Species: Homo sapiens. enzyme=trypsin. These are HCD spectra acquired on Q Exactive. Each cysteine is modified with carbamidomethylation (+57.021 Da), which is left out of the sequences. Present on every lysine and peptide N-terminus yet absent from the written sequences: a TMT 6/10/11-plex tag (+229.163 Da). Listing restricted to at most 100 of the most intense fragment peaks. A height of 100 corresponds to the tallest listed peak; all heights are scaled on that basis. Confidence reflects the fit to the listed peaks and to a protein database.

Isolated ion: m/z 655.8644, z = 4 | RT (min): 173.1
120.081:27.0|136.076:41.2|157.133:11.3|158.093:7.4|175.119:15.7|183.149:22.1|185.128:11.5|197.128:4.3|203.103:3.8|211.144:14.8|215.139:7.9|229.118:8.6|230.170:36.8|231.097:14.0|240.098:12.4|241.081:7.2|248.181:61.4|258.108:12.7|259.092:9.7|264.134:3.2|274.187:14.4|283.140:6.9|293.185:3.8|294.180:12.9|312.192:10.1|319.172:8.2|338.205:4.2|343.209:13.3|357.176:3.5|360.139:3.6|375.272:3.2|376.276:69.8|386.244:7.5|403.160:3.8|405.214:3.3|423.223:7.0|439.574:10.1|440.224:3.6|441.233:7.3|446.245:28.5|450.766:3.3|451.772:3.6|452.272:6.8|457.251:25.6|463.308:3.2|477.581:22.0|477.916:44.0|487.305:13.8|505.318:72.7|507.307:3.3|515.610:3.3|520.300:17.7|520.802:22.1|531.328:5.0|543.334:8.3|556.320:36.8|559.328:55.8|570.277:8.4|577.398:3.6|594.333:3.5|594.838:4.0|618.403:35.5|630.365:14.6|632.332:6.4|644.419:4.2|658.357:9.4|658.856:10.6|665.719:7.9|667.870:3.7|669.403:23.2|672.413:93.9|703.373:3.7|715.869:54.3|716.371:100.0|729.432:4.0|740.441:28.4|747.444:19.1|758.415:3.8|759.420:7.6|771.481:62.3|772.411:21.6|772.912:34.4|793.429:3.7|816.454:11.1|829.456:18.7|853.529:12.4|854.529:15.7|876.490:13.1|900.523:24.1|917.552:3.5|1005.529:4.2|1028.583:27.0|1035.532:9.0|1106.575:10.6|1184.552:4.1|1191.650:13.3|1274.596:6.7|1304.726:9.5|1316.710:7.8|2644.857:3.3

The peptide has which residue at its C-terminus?
Residue: lysine (K).

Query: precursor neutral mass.
By the relation M = (m/z − 1.00728) × 4, M is 2619.428 Da.

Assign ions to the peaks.
y_1 +K = 376.276; y_2 +E = 505.318; y_3 +L = 618.403; y_4 +E = 747.444; y_5 +E = 876.490; y_6 +E = 1005.529; y_7 +T = 1106.575; y_9 +PL = 1316.710; y_9++ = 658.856; b_2 +SE = 446.245; b_3 +L = 559.328; b_4 +L = 672.413; b_5 +V = 771.481; b_6 +E = 900.523; b_7 +Q = 1028.583; b_8 +Y = 1191.650; b_9 +L = 1304.726; y_2-H2O = 487.305; y_4-H2O = 729.432; a_3 = 531.328; a_4 = 644.419; internal PLT-H2O = 294.180; internal PLT = 312.192; internal VEQ = 357.176; internal TEE = 360.139; internal QYL = 405.214; internal PLTE = 441.233; internal PLTEE = 570.277; Imm-Y = 136.076; cleaved tag = 230.170

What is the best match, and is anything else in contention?
SELLVEQYLPLTEEELEK (very strong, 99%)

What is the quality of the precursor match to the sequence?
The calculated m/z comes out at 655.8648, for an error of -0.6 ppm.